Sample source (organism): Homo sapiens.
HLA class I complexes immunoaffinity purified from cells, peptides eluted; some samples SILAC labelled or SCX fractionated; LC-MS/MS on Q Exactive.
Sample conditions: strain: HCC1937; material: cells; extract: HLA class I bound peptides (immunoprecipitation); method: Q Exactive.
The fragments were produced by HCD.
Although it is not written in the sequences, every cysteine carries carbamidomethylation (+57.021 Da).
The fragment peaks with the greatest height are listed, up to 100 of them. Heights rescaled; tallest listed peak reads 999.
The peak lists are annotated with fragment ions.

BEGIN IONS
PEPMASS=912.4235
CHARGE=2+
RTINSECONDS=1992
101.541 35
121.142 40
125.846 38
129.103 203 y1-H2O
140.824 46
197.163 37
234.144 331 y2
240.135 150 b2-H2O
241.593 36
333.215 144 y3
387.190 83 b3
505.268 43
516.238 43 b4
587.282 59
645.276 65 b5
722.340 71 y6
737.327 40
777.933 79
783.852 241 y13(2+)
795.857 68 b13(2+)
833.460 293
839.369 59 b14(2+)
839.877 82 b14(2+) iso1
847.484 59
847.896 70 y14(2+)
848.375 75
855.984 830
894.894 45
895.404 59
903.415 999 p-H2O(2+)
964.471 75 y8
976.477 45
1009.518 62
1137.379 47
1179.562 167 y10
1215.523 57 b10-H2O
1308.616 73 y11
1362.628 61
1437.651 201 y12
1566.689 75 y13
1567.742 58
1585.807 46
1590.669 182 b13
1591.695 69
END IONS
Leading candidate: EKEEESQNKMEEVSK
Probability: 99%
Mods: none
Formula: C73H122N20O32S
Theoretical neutral mass: 1822.8255 Da
Precursor mass error: +3.8 ppm
Matched intensity: 61%
Bond coverage: 10 of 14
Stretches of unproven order: S6-Q7, N8-K9, M10-E12